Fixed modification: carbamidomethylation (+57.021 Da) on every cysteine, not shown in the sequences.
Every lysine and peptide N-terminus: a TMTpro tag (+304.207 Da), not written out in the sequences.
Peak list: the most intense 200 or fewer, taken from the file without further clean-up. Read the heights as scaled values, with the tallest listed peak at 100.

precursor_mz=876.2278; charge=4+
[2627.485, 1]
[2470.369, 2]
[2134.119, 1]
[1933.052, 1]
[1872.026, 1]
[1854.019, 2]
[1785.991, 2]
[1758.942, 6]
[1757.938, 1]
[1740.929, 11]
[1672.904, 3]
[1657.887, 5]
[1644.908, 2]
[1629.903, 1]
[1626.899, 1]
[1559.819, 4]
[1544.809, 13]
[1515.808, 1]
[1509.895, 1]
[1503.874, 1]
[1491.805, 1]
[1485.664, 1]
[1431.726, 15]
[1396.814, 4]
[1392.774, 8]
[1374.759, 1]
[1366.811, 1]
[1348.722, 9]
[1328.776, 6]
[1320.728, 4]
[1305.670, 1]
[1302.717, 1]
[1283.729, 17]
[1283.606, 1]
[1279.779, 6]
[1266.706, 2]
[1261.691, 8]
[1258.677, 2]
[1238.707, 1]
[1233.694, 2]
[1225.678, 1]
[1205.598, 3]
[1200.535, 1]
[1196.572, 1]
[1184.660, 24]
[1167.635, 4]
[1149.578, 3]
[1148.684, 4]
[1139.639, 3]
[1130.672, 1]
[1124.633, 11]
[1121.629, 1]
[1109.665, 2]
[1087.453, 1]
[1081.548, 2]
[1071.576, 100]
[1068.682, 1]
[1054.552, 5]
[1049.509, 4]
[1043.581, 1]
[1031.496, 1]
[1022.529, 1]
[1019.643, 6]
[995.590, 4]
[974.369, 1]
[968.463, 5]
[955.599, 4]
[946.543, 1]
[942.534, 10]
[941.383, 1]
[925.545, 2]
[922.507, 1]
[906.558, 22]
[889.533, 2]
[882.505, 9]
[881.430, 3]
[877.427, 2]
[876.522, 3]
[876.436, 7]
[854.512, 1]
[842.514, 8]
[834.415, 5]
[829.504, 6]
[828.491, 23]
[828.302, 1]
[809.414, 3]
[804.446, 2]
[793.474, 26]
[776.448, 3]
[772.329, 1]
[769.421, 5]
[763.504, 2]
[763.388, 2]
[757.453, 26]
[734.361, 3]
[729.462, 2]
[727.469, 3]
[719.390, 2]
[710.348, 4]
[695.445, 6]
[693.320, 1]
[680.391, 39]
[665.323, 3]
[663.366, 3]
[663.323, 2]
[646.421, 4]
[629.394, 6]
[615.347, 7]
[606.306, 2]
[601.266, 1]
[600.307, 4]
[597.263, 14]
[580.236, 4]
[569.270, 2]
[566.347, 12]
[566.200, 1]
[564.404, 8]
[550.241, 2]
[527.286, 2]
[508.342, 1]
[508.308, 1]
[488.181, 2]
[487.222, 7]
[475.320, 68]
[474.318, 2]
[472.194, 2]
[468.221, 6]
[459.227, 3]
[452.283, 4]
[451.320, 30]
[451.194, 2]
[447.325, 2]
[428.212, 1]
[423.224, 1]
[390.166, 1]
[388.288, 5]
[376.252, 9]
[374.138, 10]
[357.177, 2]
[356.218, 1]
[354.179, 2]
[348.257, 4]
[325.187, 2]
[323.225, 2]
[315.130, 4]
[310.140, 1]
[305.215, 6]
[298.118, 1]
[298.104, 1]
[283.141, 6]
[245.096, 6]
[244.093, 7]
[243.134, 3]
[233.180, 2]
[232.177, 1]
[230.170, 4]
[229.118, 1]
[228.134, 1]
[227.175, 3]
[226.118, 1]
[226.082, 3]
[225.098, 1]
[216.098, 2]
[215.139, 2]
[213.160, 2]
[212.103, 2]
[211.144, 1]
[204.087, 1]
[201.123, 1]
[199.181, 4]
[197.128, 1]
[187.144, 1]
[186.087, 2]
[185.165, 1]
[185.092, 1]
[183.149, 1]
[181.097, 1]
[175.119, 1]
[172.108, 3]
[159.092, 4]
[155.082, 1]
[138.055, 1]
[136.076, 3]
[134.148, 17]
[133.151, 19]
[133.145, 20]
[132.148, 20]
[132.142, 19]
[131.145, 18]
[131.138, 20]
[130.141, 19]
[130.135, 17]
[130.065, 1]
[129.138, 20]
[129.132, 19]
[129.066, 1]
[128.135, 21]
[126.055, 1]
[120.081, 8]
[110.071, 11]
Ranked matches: {"AVPGQANELVLIEWGNNPM(+15.99)EILINDK": "probable", "AVPGQANELVLIEWGNNP(+15.99)MEILINDK": "unlikely"}
PTMs: oxidation on M19
Cleavages seen: 19 of 25
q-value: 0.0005
Protein's organism: Rattus norvegicus
Termini: one end was not made by the enzyme
Annotated peaks under the best match: 451.320 y1 | 566.347 y2 | 680.391 y3 | 793.474 y4 | 906.558 y5 | 1019.643 y6 | 1148.684 y7 | 1392.774 y9 | 376.252 b1 | 475.320 b2 | 629.394 b4 | 757.453 b5 | 828.491 b6 | 942.534 b7 | 1071.576 b8 | 1184.660 b9 | 1283.729 b10 | 1396.814 b11 | 1509.895 b12 | 663.366 y3-NH3 | 776.448 y4-NH3 | 889.533 y5-NH3 | 1130.672 y7-H2O | 1328.776 y9-CH4SO | 1374.759 y9-H2O | 1054.552 b8-NH3 | 1167.635 b9-NH3 | 1266.706 b10-NH3 | 348.257 a1 | 447.325 a2 | 729.462 a5 | 1043.581 a8 | 155.082 PG internal | 185.165 LV-CO internal | 186.087 GQ internal | 197.128 VP internal | 199.181 LI-CO internal | 212.103 NP internal | 213.160 LV internal | 215.139 EL-CO internal | 216.098 NE-CO internal | 226.082 NE-H2O internal | 227.175 LI internal | 228.134 IN internal | 243.134 EL internal | 244.093 NE internal | 245.096 PM(+15.99) internal | 283.141 PGQ internal | 315.130 ANE internal | 354.179 PGQA internal | 356.218 LIE internal | 357.177 NEL internal | 374.138 PM(+15.99)E internal | 428.212 ANEL internal | 468.221 PGQAN internal | 472.194 WGNN internal | 487.222 PM(+15.99)EI internal | 488.181 NPM(+15.99)E internal | 597.263 PGQANE internal | 600.307 PM(+15.99)EIL internal | 159.092 imm W | 305.215 whole tag | 128.135 reporter | 129.132 reporter | 129.138 reporter | 130.135 reporter | 130.141 reporter | 131.138 reporter | 131.145 reporter | 132.142 reporter | 132.148 reporter | 133.145 reporter | 133.151 reporter | 134.148 reporter

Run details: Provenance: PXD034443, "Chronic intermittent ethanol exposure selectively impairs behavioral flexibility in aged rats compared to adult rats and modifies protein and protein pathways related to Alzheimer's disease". The biological source of the sample is Rattus norvegicus. Conditions of this sample: material: hippocampus; time: aged (70 weeks old at start); tmt mix: ethanol gavage and water gavage rats; fraction: 1. Proteolysis was carried out with trypsin. Spectrometer: Q Exactive HF.